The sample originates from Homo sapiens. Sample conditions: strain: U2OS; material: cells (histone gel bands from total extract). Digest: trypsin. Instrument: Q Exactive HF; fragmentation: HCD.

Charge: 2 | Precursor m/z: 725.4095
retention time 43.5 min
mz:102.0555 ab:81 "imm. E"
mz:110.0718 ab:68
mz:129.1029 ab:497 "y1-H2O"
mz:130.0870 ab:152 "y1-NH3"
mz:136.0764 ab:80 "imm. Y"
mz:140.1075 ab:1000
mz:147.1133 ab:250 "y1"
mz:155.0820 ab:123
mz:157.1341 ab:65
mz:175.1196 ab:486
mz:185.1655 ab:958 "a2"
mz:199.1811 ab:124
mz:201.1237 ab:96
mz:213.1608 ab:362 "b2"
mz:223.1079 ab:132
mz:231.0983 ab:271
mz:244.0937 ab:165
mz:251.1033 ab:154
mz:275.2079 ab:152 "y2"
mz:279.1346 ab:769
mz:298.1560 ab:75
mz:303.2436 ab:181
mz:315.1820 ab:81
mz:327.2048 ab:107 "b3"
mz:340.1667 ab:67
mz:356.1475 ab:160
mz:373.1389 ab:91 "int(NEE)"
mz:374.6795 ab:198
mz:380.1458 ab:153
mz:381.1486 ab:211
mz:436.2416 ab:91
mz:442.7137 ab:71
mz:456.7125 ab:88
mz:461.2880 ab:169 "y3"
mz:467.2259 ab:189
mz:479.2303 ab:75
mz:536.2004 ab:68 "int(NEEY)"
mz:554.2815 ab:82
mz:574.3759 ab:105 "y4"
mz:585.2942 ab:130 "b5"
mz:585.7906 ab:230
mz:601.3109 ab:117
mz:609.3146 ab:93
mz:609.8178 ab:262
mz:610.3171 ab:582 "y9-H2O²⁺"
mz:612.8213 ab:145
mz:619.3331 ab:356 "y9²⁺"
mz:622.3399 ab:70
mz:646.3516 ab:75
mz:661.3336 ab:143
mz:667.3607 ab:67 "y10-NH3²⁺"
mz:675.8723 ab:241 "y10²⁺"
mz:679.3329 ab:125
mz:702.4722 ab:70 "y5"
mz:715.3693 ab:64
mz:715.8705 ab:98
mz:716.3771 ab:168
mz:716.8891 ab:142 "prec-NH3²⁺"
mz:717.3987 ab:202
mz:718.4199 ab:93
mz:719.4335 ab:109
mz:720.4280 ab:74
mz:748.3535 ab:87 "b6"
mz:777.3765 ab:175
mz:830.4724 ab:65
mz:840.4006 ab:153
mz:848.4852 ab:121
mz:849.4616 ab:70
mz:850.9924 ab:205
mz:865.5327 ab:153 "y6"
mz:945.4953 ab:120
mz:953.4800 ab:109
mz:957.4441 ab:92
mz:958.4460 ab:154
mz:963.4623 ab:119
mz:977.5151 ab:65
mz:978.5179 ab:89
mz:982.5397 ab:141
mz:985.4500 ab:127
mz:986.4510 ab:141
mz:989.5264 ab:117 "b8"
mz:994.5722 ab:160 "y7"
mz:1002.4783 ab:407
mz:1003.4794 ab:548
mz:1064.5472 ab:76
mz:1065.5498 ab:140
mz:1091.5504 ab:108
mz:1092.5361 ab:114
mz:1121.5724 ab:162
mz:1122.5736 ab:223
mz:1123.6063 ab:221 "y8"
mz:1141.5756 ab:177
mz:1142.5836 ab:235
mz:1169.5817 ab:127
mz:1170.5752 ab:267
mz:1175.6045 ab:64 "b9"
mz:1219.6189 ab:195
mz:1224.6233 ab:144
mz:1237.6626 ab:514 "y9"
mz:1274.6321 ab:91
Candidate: VINEEYKIWKK [0.99]
PTMs: none; Elemental formula: C69H108N16O18; Calculated monoisotopic mass: 1448.8028 Da; Backbone bonds with an ion: 10 of 10; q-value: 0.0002; Precursor neutral mass: 1448.804 Da